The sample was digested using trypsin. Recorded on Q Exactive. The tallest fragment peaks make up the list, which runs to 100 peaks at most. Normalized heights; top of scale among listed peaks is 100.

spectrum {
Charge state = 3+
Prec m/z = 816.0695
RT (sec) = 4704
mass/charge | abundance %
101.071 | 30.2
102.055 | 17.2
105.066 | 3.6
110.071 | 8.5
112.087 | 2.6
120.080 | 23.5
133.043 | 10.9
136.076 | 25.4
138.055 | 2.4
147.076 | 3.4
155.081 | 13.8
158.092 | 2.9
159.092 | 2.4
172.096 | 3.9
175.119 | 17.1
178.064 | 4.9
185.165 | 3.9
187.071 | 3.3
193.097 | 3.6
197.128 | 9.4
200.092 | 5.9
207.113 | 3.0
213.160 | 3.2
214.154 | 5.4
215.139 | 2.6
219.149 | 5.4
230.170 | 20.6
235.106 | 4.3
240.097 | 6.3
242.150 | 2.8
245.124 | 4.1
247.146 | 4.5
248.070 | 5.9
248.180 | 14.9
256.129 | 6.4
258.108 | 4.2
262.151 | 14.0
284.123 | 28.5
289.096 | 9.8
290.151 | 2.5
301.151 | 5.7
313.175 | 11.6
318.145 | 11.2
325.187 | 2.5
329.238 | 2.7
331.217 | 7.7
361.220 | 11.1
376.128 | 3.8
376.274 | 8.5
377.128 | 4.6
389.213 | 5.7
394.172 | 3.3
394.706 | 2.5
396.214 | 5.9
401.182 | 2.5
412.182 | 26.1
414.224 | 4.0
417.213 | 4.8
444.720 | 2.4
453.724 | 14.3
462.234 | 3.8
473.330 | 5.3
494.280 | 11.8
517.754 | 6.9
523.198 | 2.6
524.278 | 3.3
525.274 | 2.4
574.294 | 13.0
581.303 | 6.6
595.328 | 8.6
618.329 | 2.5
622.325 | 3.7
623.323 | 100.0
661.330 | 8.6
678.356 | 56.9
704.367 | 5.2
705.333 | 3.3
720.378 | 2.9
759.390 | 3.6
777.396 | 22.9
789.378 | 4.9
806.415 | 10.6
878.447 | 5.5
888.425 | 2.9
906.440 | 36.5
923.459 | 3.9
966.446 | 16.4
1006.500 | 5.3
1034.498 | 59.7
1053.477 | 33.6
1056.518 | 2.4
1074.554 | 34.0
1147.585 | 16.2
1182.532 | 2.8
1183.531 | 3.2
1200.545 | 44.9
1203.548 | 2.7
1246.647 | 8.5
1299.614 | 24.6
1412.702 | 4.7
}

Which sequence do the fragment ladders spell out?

For the precursor at m/z 816.0695 in charge state 3+, the neutral mass is 2445.187 Da.

Stepping through the y ions from the C-terminus, beginning from water plus a proton (19.018):
y1 175.119: +156.101 = R
y2 262.151: +87.032 = S
y3 361.220: +99.069 = V
y4 524.278: +163.058 = Y
y5 581.303: +57.025 = G
y6 678.356: +97.053 = P
y7 806.415: +128.059 = Q
y8 966.446: +160.031 = C(+57.02)
y9 1053.477: +87.031 = S
y10 1200.545: +147.068 = F
y11 1299.614: +99.069 = V
y12 1412.702: +113.088 = L/I
From the end of the y ladder to the whole peptide (MH+): 1033.49 = a gap that this step does not resolve

b ions in order from the N-terminus, measured from a proton (1.007):
b1 331.217: +330.210 = T with the terminal +229.16
b2 494.280: +163.063 = Y
b3 623.323: +129.043 = E
b4 720.378: +97.055 = P
b5 777.396: +57.018 = G
b6 906.440: +129.044 = E
b7 1034.498: +128.058 = Q
b8 1147.585: +113.087 = L/I
b9 1246.647: +99.062 = V

Result: [TMT6plex]-TYEPGEQIVFSC[Carbamidomethyl]QPGYVSR, 2445.184 Da (calculated). Note that the steps do not separate L from I.

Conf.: 99%
Interpreted peaks:
  101.07 Imm-Q
  102.06 Imm-E
  112.09 Imm-R-NH3
  120.08 Imm-F
  133.04 Imm-C(cam)
  136.08 Imm-Y
  155.08 internal PG
  158.09 y1-NH3
  175.12 y1
  185.17 internal IV-CO
  187.07 internal GE
  207.11 internal FS-CO
  213.16 internal IV
  214.15 internal QI-CO
  219.15 internal VF-CO
  230.17 cleaved tag
  235.11 internal FS
  240.10 internal EQ-H2O
  242.15 internal QI
  245.12 y2-NH3
  247.15 internal VF
  248.07 internal SC[Carbamidomethyl]
  258.11 internal EQ
  262.15 y2
  284.12 internal EPG
  289.10 internal C[Carbamidomethyl]Q
  318.15 internal PGY
  331.22 b1
  361.22 y3
  376.13 internal SC[Carbamidomethyl]Q
  394.71 y7-H2O++
  412.18 internal PGEQ
  417.21 internal PGYV
  494.28 b2
  523.20 internal FSC[Carbamidomethyl]Q
  524.28 y4
  581.30 y5
  595.33 a3
  623.32 b3
  661.33 y6-NH3
  678.36 y6
  720.38 b4
  759.39 b5-H2O
  777.40 b5
  806.42 y7
  878.45 a6
  888.43 b6-H2O
  906.44 b6
  966.45 y8
  1006.50 a7
  1034.50 b7
  1053.48 y9
  1147.59 b8
  1182.53 y10-H2O
  1183.53 y10-H2O isotope
  1200.55 y10
  1246.65 b9
  1299.61 y11
  1412.70 y12